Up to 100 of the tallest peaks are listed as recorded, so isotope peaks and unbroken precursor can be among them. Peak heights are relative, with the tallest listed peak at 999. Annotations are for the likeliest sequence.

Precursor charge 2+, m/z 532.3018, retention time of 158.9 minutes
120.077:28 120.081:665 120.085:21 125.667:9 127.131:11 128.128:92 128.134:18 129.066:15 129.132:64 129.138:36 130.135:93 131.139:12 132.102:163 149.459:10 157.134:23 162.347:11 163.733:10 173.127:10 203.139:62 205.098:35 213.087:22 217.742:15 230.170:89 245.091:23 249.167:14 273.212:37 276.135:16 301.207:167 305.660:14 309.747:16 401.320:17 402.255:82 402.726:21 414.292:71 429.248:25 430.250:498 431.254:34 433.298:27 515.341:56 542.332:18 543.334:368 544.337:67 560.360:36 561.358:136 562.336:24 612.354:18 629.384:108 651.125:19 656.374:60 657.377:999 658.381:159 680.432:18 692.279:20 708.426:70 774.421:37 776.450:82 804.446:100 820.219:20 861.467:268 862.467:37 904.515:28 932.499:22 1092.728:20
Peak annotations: 132.102 is y1, 203.139 is y2, 301.207 is b1, 430.250 is b2, 543.334 is b3, 657.377 is b4, 804.446 is b5, 861.467 is b6, 932.499 is b7, 273.212 is a1, 402.255 is a2, 515.341 is a3, 629.384 is a4, 776.450 is a5, 904.515 is a7, 129.066 is int GA, 205.098 is int FG, 276.135 is int FGA, 120.081 is imm(F), 230.170 is whole tag, 127.131 is tag reporter, 128.128 is tag reporter, 128.134 is tag reporter, 129.132 is tag reporter, 129.138 is tag reporter, 130.135 is tag reporter, 131.139 is tag reporter, 431.254 is b2 M+1, 544.337 is b3 M+1, 658.381 is b4 M+1, 862.467 is b6 M+1
Suggested sequence: [TMT6plex]-AELNFGAI
P(correct): 0.99
Modified residues: a TMT 6/10/11-plex tag on the N-terminus | Elemental formula: C46[13C]4H79N10[15N]O14 | Precursor error: -2.1 ppm | Backbone bonds with an ion: 7 of 7 | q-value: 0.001 | Protein: Argininosuccinate lyase (ASL, P04424) | Observed mass: 1062.589 Da | Peptide ends: one end was not made by the enzyme | Stretches of unproven order: none

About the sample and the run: Taxon: Homo sapiens. Proteolytic enzyme: trypsin. Instrument and fragmentation method: Q Exactive, HCD.